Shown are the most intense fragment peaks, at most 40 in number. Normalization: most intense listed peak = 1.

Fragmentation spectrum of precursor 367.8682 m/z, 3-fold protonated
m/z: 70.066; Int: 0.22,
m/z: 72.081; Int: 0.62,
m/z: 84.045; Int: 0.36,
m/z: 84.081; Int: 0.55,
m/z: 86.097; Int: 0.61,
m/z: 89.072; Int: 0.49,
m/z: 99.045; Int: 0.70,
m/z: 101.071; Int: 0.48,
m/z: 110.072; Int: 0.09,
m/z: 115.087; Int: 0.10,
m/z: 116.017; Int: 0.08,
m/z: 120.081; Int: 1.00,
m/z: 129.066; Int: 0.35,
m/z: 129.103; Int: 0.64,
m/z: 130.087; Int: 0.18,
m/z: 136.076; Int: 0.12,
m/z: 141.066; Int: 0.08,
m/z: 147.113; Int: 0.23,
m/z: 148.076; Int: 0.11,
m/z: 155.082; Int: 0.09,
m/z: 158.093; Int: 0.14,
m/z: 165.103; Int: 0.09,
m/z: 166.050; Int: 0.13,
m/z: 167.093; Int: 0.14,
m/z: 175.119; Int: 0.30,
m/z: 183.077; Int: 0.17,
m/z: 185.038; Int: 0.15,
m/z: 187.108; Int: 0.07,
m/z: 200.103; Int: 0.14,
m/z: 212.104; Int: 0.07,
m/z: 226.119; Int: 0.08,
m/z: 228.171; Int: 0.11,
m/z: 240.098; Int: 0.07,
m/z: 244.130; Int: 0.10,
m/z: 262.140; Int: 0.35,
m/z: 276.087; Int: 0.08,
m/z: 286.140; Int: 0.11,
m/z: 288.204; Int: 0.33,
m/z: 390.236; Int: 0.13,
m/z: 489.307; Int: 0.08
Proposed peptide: AQGAADVVKDK, probability 99%
Elemental formula: C46H80N14O17 | Backbone bonds with an ion: 5 of 10
Fragment annotation:
ion	m/z
imm V	72.081
imm Q-17	84.045
imm K-17	84.081
imm Q	101.071
y1-18	129.103
y1-17	130.087
y1	147.113
b2-17	183.077
y3-17(2+)	187.108
b2	200.103
b3-17	240.098
y2-18	244.130
y2	262.140
ADV internal	286.140
y3	390.236
y4	489.307

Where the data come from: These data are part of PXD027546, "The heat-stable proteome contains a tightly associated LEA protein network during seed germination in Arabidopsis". The sample comes from Arabidopsis thaliana. Heat-stable protein fraction (95 °C, 10 min); filter-aided urea digestion with trypsin/Lys-C; C18 desalting; nanoLC on a PepMap C18 25 cm column with a 120 min gradient; Q Exactive HF, data-dependent top-10 positive-mode acquisition. The digesting enzyme was trypsin. MS/MS on Q Exactive HF, fragmentation by HCD.